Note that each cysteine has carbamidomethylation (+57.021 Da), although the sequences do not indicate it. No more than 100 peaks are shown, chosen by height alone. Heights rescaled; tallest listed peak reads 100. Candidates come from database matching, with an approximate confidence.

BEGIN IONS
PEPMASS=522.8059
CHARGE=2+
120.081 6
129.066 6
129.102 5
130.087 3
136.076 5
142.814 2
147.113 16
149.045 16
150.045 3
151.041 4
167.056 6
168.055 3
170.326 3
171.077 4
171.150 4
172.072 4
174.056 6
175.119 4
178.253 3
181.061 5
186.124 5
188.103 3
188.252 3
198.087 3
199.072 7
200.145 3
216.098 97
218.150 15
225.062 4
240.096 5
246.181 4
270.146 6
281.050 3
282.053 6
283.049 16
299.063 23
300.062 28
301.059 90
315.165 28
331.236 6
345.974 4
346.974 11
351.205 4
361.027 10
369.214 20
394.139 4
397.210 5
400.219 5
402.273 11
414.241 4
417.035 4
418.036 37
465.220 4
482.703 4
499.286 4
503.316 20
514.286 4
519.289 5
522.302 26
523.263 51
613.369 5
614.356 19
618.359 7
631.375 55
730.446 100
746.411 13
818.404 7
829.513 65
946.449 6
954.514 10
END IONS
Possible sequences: {"TNVVQTAIAK": "confident"}
Order not shown by the fragments: T1-N2
Labelled peaks: y1-H2O 129.10; y1-NH3 130.09; y1 147.11; a2 188.10; b2-H2O 198.09; b2-NH3 199.07; b2 216.10; y2 218.15; b3 315.17; y3 331.24; b4-NH3 397.21; VQTA internal 400.22; y4 402.27; b4 414.24; y5 503.32; parent-NH3^2 514.29; y6-H2O 613.37; y6-NH3 614.36; y6 631.38; y7 730.45; y8 829.51

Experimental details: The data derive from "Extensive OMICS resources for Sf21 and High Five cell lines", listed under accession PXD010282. Species listed for the study: Spodoptera frugiperda and Trichoplusia ni. Experimental condition: strain: High Five; material: cells; extract: tryptic peptides, high pH reversed-phase prefractionated; method: MaxQuant Andromeda peak list, HCD FTMS. Digestion protease: trypsin. These are deconvoluted peaks, so an ion of higher charge, the precursor included, can appear at its 1+ m/z.